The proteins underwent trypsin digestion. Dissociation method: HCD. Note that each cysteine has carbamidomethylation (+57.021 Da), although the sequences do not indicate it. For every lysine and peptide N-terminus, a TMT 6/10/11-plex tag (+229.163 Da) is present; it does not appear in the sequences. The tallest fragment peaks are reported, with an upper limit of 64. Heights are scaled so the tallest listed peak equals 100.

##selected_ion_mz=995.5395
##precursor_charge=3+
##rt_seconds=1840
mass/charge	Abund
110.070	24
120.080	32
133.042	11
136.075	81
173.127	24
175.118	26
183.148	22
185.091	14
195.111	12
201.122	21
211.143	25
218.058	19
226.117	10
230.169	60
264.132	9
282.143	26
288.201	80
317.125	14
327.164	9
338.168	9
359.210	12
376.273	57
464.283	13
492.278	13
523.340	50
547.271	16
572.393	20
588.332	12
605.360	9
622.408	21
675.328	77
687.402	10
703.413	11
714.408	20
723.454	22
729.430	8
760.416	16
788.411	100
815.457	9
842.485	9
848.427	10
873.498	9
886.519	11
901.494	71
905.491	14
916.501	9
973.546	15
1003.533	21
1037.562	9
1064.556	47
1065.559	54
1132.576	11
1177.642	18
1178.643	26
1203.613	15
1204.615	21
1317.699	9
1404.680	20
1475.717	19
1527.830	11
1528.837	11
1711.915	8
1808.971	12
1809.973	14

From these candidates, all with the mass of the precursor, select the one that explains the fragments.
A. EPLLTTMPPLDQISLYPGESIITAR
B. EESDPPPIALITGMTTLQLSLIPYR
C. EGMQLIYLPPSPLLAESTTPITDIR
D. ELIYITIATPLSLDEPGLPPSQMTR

EGMQLIYLPPSPLLAESTTPITDIR, option C. Totals of matched b and y ions: 2 for A, 2 for B, 15 for C and 2 for D.

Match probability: 0.99
Fragment assignments: 136.075 is imm. Y, 175.118 is y1, 183.148 is int(LP-CO), 185.091 is int(PS), 195.111 is int(PP), 211.143 is int(LP), 230.169 is intact tag, 264.132 is int(PPS-H2O), 282.143 is int(PPS), 288.201 is y2, 317.125 is int(GMQ), 359.210 is b1, 492.278 is int(PPSPL), 547.271 is b3, 605.360 is int(PPSPLL), 675.328 is b4, 714.408 is y6, 760.416 is a5, 788.411 is b5, 815.457 is y7, 873.498 is a6, 901.494 is b6, 916.501 is y8, 1003.533 is y9, 1064.556 is b7, 1065.559 is b7 iso1, 1132.576 is y10, 1177.642 is b8, 1178.643 is b8 iso1, 1203.613 is y11, 1204.615 is y11 iso1